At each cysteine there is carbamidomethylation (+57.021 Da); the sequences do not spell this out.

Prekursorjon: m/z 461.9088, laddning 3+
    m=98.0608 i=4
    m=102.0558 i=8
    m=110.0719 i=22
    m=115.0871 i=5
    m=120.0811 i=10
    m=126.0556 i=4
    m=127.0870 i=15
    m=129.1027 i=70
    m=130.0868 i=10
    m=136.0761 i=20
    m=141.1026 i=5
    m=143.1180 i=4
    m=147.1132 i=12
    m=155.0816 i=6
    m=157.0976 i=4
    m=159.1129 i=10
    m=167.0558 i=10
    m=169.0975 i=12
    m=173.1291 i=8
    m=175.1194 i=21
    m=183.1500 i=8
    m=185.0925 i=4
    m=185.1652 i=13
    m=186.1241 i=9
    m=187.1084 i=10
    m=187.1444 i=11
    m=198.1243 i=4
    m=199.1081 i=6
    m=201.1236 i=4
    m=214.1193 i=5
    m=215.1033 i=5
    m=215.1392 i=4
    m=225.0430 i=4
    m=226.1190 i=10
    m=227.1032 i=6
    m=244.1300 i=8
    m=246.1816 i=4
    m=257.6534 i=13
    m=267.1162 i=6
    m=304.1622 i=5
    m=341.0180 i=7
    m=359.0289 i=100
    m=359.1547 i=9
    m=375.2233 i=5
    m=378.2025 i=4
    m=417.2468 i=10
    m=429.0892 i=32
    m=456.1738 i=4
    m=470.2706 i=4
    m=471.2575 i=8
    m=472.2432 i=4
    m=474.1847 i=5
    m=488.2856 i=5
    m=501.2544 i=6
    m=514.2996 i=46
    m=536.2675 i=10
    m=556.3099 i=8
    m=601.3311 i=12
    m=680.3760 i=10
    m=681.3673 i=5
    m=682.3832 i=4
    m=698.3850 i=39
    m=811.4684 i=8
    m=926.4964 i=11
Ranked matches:
1. VN[Deamidated]N[Deamidated]KDLPSPIER [probable]
Mods: deamidation on N2 and deamidation on N3; Elemental formula: C59H98N16O22; Error: +0.3 ppm; Bonds covered: 9 of 11; Neutral mass: 1382.705 Da
Explained peaks:
- y1, 175.1194
- y2, 304.1622
- y3, 417.2468
- y4, 514.2996
- y4(2+), 257.6534
- y5, 601.3311
- y6, 698.3850
- y7, 811.4684
- y8, 926.4964
- b2, 215.1033
- y6-18, 680.3760
- a2, 187.1084
- N[Deamidated]N[Deamidated]K internal, 359.1547
- N[Deamidated]KDL internal, 472.2432
- N[Deamidated]N[Deamidated]KD internal, 474.1847
- immonium E, 102.0558

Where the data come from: The proteins were cleaved with trypsin. Spectra from Q Exactive HF, fragmentation method HCD.